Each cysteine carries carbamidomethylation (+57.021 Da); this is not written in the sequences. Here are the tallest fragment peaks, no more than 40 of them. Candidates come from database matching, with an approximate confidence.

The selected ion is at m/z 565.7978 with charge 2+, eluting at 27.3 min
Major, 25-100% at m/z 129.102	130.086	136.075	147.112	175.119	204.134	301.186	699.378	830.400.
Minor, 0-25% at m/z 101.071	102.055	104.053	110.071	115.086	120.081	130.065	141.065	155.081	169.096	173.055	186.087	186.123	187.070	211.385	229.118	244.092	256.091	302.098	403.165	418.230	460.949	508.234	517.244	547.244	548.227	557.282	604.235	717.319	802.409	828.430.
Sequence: KGECELIPGK (almost certain, 99%)
Modifications: only the fixed ones
Mass error: +0.8 ppm
Backbone bonds with an ion: 6 of 9
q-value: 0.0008
Observed mass: 1129.581 Da
Annotated peaks:
- 102.055: immonium E
- 129.102: y1-H2O
- 130.086: y1-NH3
- 147.112: y1
- 169.096: b2-NH3
- 186.123: b2
- 204.134: y2
- 301.186: y3
- 403.165: int. CEL
- 557.282: precursor-NH3^2
- 604.235: b5
- 717.319: b6
- 802.409: a7
- 830.400: b7

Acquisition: Digested with trypsin. Analysis was carried out on Q Exactive HF-X.